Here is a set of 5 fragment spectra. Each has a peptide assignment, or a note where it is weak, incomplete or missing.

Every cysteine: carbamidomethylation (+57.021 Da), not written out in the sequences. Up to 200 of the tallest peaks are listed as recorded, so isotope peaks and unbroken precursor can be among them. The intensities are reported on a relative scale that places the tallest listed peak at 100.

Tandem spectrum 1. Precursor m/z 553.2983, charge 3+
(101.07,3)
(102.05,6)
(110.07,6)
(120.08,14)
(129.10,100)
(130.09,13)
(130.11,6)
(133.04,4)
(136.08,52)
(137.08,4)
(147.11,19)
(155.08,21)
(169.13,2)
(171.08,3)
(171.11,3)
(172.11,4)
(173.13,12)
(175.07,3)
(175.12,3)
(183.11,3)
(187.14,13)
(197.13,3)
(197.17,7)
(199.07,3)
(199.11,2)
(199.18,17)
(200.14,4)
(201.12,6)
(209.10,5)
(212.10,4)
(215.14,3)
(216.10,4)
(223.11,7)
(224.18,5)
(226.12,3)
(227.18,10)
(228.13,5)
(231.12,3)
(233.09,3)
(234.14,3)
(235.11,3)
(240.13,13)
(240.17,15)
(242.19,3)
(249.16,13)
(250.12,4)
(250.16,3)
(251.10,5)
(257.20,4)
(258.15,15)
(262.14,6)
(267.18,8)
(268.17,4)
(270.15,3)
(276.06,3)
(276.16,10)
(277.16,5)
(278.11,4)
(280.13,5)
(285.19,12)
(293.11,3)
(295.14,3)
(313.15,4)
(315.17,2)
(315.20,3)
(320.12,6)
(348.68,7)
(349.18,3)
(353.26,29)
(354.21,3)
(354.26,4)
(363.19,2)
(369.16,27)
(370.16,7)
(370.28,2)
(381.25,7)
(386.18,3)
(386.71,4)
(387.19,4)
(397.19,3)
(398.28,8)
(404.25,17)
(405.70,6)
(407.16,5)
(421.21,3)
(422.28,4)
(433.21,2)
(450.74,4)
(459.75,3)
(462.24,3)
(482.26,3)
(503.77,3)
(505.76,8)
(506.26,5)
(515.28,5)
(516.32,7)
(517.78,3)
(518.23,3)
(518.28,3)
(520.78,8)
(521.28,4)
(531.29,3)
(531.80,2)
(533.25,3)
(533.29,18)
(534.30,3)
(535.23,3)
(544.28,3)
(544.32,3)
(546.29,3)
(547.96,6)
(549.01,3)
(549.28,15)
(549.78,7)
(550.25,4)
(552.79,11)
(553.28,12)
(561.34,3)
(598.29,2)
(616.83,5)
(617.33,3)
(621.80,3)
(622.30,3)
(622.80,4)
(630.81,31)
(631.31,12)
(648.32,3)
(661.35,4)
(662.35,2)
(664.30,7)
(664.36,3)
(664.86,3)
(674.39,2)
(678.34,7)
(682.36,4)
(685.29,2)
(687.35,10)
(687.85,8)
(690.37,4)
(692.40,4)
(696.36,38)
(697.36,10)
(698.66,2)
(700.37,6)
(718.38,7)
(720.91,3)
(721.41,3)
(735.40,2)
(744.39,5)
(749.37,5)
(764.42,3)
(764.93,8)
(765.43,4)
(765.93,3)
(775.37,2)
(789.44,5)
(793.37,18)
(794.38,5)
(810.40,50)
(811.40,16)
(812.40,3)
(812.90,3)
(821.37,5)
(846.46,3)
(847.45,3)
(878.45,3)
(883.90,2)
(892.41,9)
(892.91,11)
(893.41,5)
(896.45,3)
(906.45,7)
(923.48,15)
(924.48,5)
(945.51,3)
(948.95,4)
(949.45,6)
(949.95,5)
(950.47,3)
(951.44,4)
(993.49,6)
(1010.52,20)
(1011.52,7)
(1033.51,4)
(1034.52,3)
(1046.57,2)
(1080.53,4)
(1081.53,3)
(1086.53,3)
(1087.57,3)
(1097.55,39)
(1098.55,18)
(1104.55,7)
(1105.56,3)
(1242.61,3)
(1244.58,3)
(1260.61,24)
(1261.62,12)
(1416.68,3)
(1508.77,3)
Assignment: unassigned

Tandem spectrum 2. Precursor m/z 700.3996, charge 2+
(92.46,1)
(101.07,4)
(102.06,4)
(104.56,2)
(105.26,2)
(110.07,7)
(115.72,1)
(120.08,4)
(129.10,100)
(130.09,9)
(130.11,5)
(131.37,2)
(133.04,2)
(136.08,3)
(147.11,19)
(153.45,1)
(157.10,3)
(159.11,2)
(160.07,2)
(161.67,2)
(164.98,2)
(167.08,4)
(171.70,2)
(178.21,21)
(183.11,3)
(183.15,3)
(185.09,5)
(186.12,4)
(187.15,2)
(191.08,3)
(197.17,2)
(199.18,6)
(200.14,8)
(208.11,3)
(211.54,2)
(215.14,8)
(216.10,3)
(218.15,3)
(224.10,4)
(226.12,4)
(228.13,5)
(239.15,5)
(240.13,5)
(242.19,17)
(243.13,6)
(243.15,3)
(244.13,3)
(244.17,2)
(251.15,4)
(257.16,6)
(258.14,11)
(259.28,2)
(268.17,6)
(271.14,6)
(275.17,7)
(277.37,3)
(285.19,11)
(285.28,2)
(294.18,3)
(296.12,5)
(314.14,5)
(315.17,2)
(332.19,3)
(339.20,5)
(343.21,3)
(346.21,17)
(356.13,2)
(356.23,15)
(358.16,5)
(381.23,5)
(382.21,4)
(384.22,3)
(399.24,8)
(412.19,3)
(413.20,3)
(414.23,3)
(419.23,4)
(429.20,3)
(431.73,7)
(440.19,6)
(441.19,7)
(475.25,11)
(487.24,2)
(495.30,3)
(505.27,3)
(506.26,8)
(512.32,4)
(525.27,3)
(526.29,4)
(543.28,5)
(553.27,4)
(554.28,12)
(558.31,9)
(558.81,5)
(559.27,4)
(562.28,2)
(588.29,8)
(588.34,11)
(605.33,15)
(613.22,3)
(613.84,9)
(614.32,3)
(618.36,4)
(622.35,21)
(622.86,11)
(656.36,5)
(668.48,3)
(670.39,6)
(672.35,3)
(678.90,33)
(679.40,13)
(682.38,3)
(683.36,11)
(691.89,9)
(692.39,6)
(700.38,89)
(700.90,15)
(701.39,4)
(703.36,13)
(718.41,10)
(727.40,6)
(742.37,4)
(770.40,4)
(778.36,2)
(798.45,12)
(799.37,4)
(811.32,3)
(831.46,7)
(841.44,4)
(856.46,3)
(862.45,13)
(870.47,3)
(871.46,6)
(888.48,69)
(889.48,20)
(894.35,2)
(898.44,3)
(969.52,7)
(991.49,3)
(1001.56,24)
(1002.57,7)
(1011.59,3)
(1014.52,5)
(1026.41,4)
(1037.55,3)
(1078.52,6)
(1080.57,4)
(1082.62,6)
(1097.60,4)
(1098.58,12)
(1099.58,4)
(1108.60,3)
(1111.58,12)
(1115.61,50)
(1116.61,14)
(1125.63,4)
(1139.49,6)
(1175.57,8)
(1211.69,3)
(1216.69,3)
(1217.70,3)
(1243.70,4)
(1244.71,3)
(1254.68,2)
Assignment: [Acetyl]-LKNIGKDLEAQK picked at isotope +1
Match confidence: 90%
Fragment assignments:
immonium Q: 101.07
immonium E: 102.06
y1-H2O: 129.10
y1-NH3: 130.09
y1-H2O+i: 130.11
y1: 147.11
y2-H2O: 257.16
y2-NH3: 258.14
y2: 275.17
y3: 346.21
internal-KNI: 356.23
internal-DLE: 358.16
internal-IGKD: 414.23
internal-DLEA: 429.20
y4: 475.25
y10²⁺: 558.31
y10²⁺+i: 558.81
y5: 588.34
y11-NH3²⁺: 613.84
y11²⁺: 622.35
y11²⁺+i: 622.86
y6: 703.36
y7: 831.46
y8-H2O: 870.47
y8-NH3: 871.46
y8: 888.48
y8+i: 889.48
y9: 1001.56
y9+i: 1002.57
y10-H2O: 1097.60
y10-NH3: 1098.58
y10-NH3+i: 1099.58
y10: 1115.61
y10+i: 1116.61
y11: 1243.70
y11+i: 1244.71

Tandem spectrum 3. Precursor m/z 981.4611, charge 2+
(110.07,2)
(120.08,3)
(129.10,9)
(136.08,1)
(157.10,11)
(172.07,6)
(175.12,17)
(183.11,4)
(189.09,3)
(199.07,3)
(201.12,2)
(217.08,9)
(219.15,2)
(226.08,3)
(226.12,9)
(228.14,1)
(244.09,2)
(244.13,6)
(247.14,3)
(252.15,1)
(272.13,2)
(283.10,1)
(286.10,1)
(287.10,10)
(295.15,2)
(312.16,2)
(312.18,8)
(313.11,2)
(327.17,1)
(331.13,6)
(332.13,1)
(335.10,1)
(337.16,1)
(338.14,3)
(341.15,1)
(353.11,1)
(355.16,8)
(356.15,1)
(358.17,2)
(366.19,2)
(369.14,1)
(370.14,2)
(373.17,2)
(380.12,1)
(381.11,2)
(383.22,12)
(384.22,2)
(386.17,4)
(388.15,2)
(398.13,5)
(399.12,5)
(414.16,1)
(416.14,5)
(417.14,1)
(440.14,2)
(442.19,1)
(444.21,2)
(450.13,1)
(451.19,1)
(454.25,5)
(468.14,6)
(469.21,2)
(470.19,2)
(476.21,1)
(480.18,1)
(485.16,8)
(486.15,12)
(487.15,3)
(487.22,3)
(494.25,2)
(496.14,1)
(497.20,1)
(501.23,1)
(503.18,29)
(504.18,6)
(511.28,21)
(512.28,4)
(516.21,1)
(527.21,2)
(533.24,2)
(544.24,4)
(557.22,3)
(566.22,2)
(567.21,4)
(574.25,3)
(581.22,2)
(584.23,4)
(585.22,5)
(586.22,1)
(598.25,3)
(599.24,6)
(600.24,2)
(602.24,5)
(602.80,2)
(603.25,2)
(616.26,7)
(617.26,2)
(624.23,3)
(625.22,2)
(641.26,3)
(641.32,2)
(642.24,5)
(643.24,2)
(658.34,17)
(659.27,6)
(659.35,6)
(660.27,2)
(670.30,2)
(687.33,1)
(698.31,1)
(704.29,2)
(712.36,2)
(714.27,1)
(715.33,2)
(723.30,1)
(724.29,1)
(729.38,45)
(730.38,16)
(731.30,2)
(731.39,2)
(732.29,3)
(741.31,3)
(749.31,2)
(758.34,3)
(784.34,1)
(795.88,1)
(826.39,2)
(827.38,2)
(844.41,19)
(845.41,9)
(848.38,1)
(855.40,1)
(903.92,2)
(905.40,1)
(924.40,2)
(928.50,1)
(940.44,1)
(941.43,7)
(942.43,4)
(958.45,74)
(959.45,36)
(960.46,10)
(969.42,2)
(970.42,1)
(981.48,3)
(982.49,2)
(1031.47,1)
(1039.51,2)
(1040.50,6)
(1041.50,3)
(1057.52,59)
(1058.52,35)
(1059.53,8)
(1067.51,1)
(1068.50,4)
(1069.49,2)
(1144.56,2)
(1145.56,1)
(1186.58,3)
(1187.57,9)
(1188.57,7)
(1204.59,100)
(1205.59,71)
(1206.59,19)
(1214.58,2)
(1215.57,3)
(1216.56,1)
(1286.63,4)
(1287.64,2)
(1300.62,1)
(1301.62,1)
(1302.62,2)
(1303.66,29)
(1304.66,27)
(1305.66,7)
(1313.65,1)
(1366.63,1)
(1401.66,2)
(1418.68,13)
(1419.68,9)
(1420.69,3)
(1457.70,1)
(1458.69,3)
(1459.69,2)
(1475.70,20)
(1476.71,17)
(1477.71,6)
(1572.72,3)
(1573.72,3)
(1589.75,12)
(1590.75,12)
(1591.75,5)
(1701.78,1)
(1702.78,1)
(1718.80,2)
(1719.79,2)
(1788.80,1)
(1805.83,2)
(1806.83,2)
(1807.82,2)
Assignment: [Acetyl]-LSEN[Deamidated]GDVFVNDAFGAAHR
Match confidence: 80%
Alternatives: [Acetyl]-LSENGDVFVNDAFGAAHR picked at isotope +1 (10%)
Fragment assignments under the best match:
immonium H: 110.07
immonium F: 120.08
y1: 175.12
internal-SE-CO: 189.09
internal-SE-H2O: 199.07
internal-SE: 217.08
internal-VF-CO: 219.15
internal-VF: 247.14
internal-GDV: 272.13
y2-NH3: 295.15
y2: 312.18
internal-GAAH: 337.16
y3-NH3: 366.19
y3: 383.22
y3+i: 384.22
y4: 454.25
internal-FVND: 476.21
y5-NH3: 494.25
y5: 511.28
y5+i: 512.28
y11²⁺: 602.80
y6-NH3: 641.32
y6: 658.34
y6+i: 659.35
y7-NH3: 712.36
y7: 729.38
y7+i: 730.38
y7+2i: 731.39
y8-H2O: 826.39
y8-NH3: 827.38
y8: 844.41
y8+i: 845.41
y17²⁺: 903.92
y9-H2O: 940.44
y9-NH3: 941.43
y9-NH3+i: 942.43
y9: 958.45
y9+i: 959.45
y9+2i: 960.46
y10-H2O: 1039.51
y10-NH3: 1040.50
y10-NH3+i: 1041.50
y10: 1057.52
y10+i: 1058.52
y10+2i: 1059.53
y11-H2O: 1186.58
y11-NH3: 1187.57
y11-NH3+i: 1188.57
y11: 1204.59
y11+i: 1205.59
y11+2i: 1206.59
y12-NH3: 1286.63
y12-NH3+i: 1287.64
y12: 1303.66
y12+i: 1304.66
y12+2i: 1305.66
y13-NH3: 1401.66
y13: 1418.68
y13+i: 1419.68
y13+2i: 1420.69
y14-H2O: 1457.70
y14-NH3: 1458.69
y14-NH3+i: 1459.69
y14: 1475.70
y14+i: 1476.71
y14+2i: 1477.71
y15-H2O: 1572.72
y15-H2O+i: 1573.72
y16-H2O: 1701.78
y16-H2O+i: 1702.78
y17-H2O: 1788.80

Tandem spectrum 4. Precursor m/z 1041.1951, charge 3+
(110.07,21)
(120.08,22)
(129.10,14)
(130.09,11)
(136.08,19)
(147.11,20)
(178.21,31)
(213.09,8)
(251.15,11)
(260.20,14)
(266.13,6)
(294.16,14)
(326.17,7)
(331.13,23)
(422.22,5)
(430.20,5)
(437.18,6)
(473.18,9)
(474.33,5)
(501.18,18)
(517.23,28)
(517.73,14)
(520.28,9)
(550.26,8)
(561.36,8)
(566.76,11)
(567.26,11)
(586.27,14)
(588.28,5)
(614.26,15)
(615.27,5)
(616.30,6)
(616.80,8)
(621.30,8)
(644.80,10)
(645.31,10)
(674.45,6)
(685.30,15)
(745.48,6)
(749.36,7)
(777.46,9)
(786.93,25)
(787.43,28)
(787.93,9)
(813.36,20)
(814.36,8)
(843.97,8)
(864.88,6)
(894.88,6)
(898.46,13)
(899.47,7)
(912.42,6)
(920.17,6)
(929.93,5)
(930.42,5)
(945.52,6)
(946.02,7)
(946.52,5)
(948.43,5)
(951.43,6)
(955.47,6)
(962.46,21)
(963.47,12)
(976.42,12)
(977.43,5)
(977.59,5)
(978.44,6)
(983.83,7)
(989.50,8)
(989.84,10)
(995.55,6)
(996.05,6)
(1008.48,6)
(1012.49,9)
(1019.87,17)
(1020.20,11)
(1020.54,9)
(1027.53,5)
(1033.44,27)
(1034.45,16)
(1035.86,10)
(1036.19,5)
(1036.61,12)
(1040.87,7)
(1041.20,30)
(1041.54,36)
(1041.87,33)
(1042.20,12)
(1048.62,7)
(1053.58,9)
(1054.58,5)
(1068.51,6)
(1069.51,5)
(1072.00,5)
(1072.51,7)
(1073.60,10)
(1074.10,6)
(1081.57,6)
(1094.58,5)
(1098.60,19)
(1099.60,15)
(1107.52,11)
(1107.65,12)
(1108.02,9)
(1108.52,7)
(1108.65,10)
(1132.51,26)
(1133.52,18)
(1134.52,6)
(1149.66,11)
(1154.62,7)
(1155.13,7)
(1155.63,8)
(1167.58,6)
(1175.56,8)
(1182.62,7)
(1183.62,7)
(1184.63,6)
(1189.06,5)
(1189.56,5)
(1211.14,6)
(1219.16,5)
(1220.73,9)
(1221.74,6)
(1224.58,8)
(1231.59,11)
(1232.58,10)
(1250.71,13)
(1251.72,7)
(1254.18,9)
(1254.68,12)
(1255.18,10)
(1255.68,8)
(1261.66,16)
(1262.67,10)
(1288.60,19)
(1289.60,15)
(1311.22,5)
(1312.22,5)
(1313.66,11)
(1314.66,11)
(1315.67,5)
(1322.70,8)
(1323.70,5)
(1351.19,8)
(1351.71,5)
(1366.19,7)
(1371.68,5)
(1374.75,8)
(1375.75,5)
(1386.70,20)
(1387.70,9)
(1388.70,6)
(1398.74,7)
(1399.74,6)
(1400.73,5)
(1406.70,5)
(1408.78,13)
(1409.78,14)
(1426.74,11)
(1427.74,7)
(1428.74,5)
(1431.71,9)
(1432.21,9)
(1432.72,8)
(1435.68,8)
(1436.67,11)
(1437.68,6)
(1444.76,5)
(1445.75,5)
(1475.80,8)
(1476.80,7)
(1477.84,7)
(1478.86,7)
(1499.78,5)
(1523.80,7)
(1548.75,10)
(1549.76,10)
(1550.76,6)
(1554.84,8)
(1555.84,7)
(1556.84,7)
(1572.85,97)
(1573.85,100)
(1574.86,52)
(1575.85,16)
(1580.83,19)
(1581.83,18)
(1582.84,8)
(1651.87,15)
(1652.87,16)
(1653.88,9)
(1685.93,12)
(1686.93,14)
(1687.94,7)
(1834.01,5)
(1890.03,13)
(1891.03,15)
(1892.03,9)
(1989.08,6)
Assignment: M[Oxidation]SEHLAQYGVVGFLPTLYPRPIDEMIK picked at isotope +1
Match confidence: 90%
Fragment assignments:
immonium H: 110.07
immonium F: 120.08
y1-H2O: 129.10
y1-NH3: 130.09
immonium Y: 136.08
y1: 147.11
internal-HL: 251.15
y2: 260.20
internal-PID: 326.17
b4-CH4SO: 437.18
a4: 473.18
b4: 501.18
b9²⁺: 517.23
b9²⁺+i: 517.73
y4: 520.28
b5-CH4SO: 550.26
b10²⁺: 566.76
b10²⁺+i: 567.26
a5: 586.27
b5: 614.26
b5+i: 615.27
b11²⁺: 616.30
b11²⁺+i: 616.80
b6-CH4SO: 621.30
b12²⁺: 644.80
b12²⁺+i: 645.31
b6: 685.30
b7-CH4SO: 749.36
y13²⁺: 786.93
y13²⁺+i: 787.43
y13²⁺+2i: 787.93
b7: 813.36
b7+i: 814.36
b8-CH4SO: 912.42
y16²⁺: 945.52
y16²⁺+i: 946.02
y16²⁺+2i: 946.52
a8: 948.43
b8: 976.42
b8+i: 977.43
b8+2i: 978.44
b9: 1033.44
b9+i: 1034.45
parent³⁺: 1040.87
parent³⁺+i: 1041.20
parent³⁺+2i: 1041.54
parent³⁺+3i: 1041.87
b10-CH4SO: 1068.51
b10-CH4SO+i: 1069.51
y9-NH3: 1081.57
y9: 1098.60
y9+i: 1099.60
b10: 1132.51
b10+i: 1133.52
b10+2i: 1134.52
y20²⁺: 1154.62
y20²⁺+i: 1155.13
y20²⁺+2i: 1155.63
b11-CH4SO: 1167.58
b11: 1231.59
b11+i: 1232.58
y22²⁺: 1254.18
y22²⁺+i: 1254.68
y22²⁺+2i: 1255.18
y22²⁺+3i: 1255.68
y10: 1261.66
y10+i: 1262.67
b12: 1288.60
b12+i: 1289.60
b13-CH4SO: 1371.68
y11: 1374.75
y11+i: 1375.75
b13: 1435.68
b13+i: 1436.67
b13+2i: 1437.68
y12: 1475.80
y12+i: 1476.80
b14: 1548.75
b14+i: 1549.76
b14+2i: 1550.76
y13-H2O: 1554.84
y13-H2O+i: 1555.84
y13-H2O+2i: 1556.84
y13: 1572.85
y13+i: 1573.85
y13+2i: 1574.86
y13+3i: 1575.85
y14: 1685.93
y14+i: 1686.93
y14+2i: 1687.94
y16: 1890.03
y16+i: 1891.03
y16+2i: 1892.03
y17: 1989.08

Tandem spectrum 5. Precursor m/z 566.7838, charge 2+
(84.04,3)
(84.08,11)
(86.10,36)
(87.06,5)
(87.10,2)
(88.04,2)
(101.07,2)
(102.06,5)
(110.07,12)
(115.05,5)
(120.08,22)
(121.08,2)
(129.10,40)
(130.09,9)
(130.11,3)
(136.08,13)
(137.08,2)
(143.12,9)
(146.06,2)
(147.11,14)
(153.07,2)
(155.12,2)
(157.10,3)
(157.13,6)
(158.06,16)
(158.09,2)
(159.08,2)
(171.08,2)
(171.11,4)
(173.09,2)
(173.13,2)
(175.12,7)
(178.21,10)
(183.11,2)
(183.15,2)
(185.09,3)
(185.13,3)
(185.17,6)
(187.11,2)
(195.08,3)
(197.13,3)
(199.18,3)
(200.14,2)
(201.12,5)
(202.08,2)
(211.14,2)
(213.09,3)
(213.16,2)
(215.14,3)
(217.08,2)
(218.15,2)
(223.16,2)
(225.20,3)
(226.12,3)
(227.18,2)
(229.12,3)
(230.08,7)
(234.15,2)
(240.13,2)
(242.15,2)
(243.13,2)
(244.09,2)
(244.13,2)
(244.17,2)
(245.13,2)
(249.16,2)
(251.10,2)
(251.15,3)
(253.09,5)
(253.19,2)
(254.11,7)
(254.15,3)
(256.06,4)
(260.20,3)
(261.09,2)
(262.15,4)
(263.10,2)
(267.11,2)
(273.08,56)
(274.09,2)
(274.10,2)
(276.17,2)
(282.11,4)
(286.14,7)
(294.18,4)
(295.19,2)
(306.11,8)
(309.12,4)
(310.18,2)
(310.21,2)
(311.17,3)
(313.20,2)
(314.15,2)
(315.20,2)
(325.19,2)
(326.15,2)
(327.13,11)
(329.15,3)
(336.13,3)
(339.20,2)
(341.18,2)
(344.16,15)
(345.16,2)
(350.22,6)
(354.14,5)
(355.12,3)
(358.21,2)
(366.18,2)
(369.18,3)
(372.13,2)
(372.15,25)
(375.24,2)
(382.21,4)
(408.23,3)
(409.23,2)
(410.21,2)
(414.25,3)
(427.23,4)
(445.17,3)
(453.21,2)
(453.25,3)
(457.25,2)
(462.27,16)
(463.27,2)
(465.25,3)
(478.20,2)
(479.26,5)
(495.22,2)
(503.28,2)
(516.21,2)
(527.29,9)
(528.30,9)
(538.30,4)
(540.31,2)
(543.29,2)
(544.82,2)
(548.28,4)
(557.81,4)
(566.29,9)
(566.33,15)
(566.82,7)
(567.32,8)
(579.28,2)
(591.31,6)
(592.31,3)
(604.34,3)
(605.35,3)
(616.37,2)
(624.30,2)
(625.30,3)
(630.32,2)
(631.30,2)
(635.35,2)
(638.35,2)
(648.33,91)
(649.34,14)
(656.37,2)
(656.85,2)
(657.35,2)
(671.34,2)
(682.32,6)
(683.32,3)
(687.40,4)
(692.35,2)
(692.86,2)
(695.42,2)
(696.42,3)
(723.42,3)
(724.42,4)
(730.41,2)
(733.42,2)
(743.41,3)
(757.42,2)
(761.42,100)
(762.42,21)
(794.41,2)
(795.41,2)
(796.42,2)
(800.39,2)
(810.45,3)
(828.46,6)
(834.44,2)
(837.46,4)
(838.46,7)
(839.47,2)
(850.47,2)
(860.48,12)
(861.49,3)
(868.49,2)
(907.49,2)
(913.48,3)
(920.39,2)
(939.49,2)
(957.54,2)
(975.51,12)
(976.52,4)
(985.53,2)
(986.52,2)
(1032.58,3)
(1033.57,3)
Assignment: [Acetyl]-N[Deamidated]DVIGESLSR
Match confidence: 90%
Fragment assignments:
immonium E-H2O: 84.04
immonium L/I: 86.10
immonium L/I+i: 87.10
immonium D: 88.04
immonium E: 102.06
internal-IG-CO: 143.12
y1-NH3: 158.09
internal-IG: 171.11
internal-SL-CO: 173.13
y1: 175.12
internal-SL-H2O: 183.11
internal-VI-CO: 185.17
internal-SL: 201.12
internal-VI: 213.16
internal-ES: 217.08
y2-NH3: 245.13
y2: 262.15
internal-GES: 274.10
y3-NH3: 358.21
y3: 375.24
y4: 462.27
y4+i: 463.27
y5: 591.31
y5+i: 592.31
y6-H2O: 630.32
y6-NH3: 631.30
y6: 648.33
y6+i: 649.34
y7-H2O: 743.41
y7: 761.42
y7+i: 762.42
y8: 860.48
y8+i: 861.49
y9: 975.51
y9+i: 976.52

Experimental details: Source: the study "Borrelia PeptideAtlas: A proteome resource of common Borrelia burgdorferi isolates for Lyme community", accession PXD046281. Material from Borreliella burgdorferi was analysed.